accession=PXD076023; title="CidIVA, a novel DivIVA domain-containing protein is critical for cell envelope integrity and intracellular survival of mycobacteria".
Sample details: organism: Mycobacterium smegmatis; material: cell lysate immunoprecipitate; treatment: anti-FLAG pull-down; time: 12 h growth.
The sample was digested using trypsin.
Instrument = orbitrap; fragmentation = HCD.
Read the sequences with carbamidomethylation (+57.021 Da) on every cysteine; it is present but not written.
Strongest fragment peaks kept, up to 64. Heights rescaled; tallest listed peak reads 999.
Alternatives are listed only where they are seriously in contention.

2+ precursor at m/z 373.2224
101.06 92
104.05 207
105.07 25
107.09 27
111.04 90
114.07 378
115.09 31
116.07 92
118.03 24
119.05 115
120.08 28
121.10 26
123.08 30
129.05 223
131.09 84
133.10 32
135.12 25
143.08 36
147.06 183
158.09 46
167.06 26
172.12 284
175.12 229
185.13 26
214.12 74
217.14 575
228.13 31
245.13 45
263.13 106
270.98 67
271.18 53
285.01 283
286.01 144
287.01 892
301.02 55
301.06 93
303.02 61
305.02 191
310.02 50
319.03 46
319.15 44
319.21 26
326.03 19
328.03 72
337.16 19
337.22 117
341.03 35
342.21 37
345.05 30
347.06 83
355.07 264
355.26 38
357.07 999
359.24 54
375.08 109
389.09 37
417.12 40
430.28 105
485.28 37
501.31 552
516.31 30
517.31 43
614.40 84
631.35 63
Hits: {"MIAAALR": "secure"}
PTMs: none | Mass error: -1.9 ppm | Share of listed intensity explained: 25% | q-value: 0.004 | Measured neutral mass: 744.430 Da | Residues whose order the peaks leave open: M1-I2, A5-L6
Matched peaks:
- 175.12: y1
- 359.24: y3
- 430.28: y4
- 501.31: y5
- 245.13: b2
- 158.09: y1-NH3
- 271.18: y2-NH3
- 342.21: y3-NH3
- 217.14: a2
- 214.12: AAA internal
- 104.05: imm M